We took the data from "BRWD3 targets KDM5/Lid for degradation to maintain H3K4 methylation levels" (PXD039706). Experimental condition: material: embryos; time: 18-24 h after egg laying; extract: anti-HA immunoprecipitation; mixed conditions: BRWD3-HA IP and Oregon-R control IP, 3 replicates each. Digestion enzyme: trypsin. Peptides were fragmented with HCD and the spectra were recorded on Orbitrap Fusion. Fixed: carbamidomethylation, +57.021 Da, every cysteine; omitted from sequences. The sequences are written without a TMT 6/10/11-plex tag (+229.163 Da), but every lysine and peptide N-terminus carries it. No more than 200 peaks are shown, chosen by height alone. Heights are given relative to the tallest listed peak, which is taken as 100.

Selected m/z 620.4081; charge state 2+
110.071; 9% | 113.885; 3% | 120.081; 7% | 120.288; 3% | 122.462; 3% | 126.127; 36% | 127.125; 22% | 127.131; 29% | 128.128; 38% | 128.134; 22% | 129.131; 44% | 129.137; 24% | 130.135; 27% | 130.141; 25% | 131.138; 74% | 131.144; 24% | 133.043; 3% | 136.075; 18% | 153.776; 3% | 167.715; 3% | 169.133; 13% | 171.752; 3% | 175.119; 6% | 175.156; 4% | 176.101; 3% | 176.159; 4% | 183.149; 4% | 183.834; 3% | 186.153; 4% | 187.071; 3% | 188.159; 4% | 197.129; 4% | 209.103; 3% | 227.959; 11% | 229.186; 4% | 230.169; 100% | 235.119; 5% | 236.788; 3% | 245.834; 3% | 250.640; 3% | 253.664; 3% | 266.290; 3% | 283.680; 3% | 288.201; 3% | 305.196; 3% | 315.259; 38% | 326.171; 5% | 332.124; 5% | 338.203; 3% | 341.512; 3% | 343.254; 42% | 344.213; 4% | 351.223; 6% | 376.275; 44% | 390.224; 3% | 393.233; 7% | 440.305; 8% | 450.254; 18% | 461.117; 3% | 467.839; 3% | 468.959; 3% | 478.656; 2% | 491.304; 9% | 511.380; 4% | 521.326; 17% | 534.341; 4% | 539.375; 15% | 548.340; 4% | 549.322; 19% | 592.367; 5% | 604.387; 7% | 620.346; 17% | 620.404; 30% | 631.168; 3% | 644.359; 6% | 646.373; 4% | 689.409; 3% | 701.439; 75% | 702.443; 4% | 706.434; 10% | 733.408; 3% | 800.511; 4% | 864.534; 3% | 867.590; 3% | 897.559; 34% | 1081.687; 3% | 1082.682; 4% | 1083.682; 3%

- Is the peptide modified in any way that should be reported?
  No, nothing to report.

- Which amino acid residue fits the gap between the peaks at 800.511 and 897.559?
  The separation is 97.048, consistent with proline (P) at residue mass 97.053.

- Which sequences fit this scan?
  LPVPLDK
Conf.: 0.98

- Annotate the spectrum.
  m/z 126.13: tag reporter
m/z 127.13: tag reporter
m/z 127.13: tag reporter
m/z 128.13: tag reporter
m/z 128.13: tag reporter
m/z 129.13: tag reporter
m/z 129.14: tag reporter
m/z 130.14: tag reporter
m/z 130.14: tag reporter
m/z 131.14: tag reporter
m/z 131.14: tag reporter
m/z 169.13: internal PV-CO
m/z 197.13: internal PV
m/z 230.17: cleaved tag
m/z 315.26: a1
m/z 326.17: internal PLD
m/z 343.25: b1
m/z 351.22: y4++
m/z 376.28: y1
m/z 440.31: b2
m/z 491.30: y2
m/z 511.38: a3
m/z 539.38: b3
m/z 604.39: y3
m/z 620.40: parent++
m/z 701.44: y4
m/z 702.44: y4 13C
m/z 800.51: y5
m/z 864.53: b6
m/z 897.56: y6

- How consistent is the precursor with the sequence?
  The mass error is +1.0 ppm, as the calculated m/z is 620.4075.